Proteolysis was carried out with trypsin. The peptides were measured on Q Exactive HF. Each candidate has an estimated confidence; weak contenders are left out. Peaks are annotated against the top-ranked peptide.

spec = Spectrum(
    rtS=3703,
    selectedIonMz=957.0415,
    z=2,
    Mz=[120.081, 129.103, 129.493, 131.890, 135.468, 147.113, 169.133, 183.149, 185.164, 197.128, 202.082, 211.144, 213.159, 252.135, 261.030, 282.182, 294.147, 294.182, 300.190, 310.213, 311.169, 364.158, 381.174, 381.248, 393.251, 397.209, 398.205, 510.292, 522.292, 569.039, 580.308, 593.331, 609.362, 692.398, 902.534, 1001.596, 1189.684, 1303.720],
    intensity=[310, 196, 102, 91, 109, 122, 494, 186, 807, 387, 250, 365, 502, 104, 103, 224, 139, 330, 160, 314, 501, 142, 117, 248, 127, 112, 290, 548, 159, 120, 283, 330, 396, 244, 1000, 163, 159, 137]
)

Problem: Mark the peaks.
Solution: 120.081: imm(F); 129.103: y1-H2O; 147.113: y1; 169.133: internal PV-CO; 183.149: internal PI-CO; 185.164: a2; 197.128: internal PV; 202.082: internal SN; 211.144: internal PI; 213.159: b2; 282.182: b3-H2O; 294.182: y2; 300.190: b3; 310.213: internal VPI; 311.169: internal NPV; 381.248: internal PIVA; 393.251: y3; 397.209: b4-NH3; 398.205: internal SNPV; 510.292: internal PIVAE; 522.292: y4; 593.331: y5; 609.362: internal PIVAEV; 692.398: y6; 902.534: y8; 1001.596: y9; 1189.684: y11; 1303.720: y12

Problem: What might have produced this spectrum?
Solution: {"VISNPVNSTVPIVAEVFK": 0.99}